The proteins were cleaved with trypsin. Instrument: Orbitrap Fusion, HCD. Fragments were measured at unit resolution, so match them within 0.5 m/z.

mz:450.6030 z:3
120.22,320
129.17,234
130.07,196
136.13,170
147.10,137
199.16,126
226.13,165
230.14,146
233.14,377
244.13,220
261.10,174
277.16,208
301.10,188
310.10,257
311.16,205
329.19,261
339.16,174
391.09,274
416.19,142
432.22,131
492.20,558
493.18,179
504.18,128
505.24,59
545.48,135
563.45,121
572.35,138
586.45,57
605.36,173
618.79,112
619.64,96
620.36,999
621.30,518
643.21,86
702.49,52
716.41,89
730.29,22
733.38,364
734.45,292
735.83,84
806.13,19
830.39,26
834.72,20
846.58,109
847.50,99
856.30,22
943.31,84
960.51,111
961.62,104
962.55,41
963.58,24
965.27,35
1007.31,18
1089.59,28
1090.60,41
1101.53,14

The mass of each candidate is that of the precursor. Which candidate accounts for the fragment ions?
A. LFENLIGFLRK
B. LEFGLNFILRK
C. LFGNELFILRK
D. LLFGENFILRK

A: LFENLIGFLRK. Matched b and y ions by option: 14 for A, 5 for B, 8 for C and 4 for D.

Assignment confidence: 99%
Assigned peaks:
620.36,y5
621.30,y5 iso1
233.14,a2
733.38,y6
120.22,imm. F
261.10,b2
416.19,y3
147.10,y1
545.48,y9^2
504.18,b4
563.45,y4
618.79,y10^2
960.51,y8
846.58,y7
716.41,y6-NH3
1089.59,y9
730.29,b6